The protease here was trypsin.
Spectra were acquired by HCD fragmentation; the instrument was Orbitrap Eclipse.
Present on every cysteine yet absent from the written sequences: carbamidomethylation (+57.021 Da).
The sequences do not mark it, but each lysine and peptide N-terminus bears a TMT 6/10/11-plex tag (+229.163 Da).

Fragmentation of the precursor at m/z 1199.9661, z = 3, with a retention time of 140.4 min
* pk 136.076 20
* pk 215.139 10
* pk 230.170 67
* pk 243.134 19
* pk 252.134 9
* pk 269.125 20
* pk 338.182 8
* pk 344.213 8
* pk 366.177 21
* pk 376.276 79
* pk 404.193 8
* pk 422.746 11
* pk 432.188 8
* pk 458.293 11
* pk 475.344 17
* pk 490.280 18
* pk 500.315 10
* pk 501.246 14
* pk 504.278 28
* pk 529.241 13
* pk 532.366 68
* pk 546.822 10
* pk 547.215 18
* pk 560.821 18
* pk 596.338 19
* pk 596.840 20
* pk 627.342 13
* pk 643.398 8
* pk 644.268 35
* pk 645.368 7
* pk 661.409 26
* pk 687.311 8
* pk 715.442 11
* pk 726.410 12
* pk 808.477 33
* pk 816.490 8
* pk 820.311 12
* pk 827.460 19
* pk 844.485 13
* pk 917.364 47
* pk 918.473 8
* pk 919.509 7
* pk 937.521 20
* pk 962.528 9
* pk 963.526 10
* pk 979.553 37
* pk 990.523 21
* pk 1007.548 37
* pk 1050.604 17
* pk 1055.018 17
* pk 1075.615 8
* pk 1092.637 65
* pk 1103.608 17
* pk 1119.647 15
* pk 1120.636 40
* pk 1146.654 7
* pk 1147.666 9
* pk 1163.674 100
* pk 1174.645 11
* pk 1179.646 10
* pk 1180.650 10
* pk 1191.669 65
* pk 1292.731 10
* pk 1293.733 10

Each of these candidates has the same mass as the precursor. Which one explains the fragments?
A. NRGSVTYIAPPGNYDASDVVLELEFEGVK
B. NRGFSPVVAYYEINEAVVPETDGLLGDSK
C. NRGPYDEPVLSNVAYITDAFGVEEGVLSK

The peptide is NRGSVTYIAPPGNYDASDVVLELEFEGVK (A). Matched b and y ions by option: 19 for A, 3 for B and 5 for C.

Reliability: 0.99
Identified fragments:
136.076 → immonium Y
215.139 → internal-LE-CO
230.170 → whole tag
243.134 → internal-LE
252.134 → internal-PPG
269.125 → internal-PGN
344.213 → b1
366.177 → internal-PPGN
376.276 → y1
422.746 → b6(2+)
432.188 → internal-PGNY
475.344 → y2
500.315 → b2
504.278 → b7(2+)
529.241 → internal-PPGNY
532.366 → y3
547.215 → internal-PGNYD
560.821 → b8(2+)
596.338 → b9(2+)
596.840 → b9(2+) 13C
627.342 → b4-NH3
643.398 → y4-H2O
644.268 → internal-PPGNYD
661.409 → y4
726.410 → b5-NH3
808.477 → y5
816.490 → a6
827.460 → b6-NH3
844.485 → b6
919.509 → y6-H2O
937.521 → y6
979.553 → a7
990.523 → b7-NH3
1007.548 → b7
1050.604 → y7
1092.637 → a8
1103.608 → b8-NH3
1120.636 → b8
1163.674 → a9
1174.645 → b9-NH3
1179.646 → y8
1180.650 → y8 13C
1191.669 → b9
1292.731 → y9
1293.733 → y9 13C